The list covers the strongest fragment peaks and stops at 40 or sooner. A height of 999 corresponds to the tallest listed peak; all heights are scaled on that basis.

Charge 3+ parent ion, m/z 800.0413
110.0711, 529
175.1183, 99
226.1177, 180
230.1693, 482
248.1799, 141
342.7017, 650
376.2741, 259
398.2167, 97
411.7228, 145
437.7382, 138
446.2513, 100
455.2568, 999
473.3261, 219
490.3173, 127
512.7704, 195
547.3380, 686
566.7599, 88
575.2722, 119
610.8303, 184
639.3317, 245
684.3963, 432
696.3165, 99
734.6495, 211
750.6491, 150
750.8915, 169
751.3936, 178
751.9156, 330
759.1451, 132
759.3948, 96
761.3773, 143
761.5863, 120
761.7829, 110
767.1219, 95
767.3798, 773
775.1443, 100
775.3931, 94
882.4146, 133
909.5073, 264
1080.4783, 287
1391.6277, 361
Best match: [TMT6plex]-FFDENES[Phospho]PVDPQHGNK[TMT6plex] (very strong)
PTMs: a TMT 6/10/11-plex tag on the N-terminus, phosphorylation on S7 and a TMT 6/10/11-plex tag on K16
Formula: C97[13C]8H155N24[15N]2O36P
Monoisotopic mass: 2397.1044 Da
Precursor mass error: -1.0 ppm
Explained intensity: 69%
Source protein: Protein GOLM2 (golm2, E7FBP9)
Position in protein: 417-432
Protein's organism: Danio rerio
Order not fixed by the main ion series: F1-D3, E4-N5, E6-S7, P8-V9, P11-Q12
Peak annotations: 376.2741 -> y1 | 490.3173 -> y2 | 547.3380 -> y3 | 684.3963 -> y4 | 342.7017 -> y4^2 | 909.5073 -> y6 | 455.2568 -> y6^2 | 512.7704 -> y7^2 | 610.8303 -> y9^2 | 639.3317 -> b3 | 882.4146 -> b5 | 398.2167 -> y5-17^2 | 1080.4783 -> b7-98 | 1391.6277 -> b10-98 | 767.3798 -> prec-98^3 | 226.1177 -> int(PQ) | 110.0711 -> imm(H) | 230.1693 -> whole tag

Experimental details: Biological source: Danio rerio. Liver lysis in 8 M urea, trypsin digestion, TMT labelling and pooling, high-pH reverse-phase fractionation into 6 fractions, IMAC phosphopeptide enrichment; nanoLC (EASY-nLC 1000) Q Exactive Plus DDA, HCD. Enzyme used for proteolysis: trypsin. Fragmentation by HCD; spectra measured on Q Exactive Plus.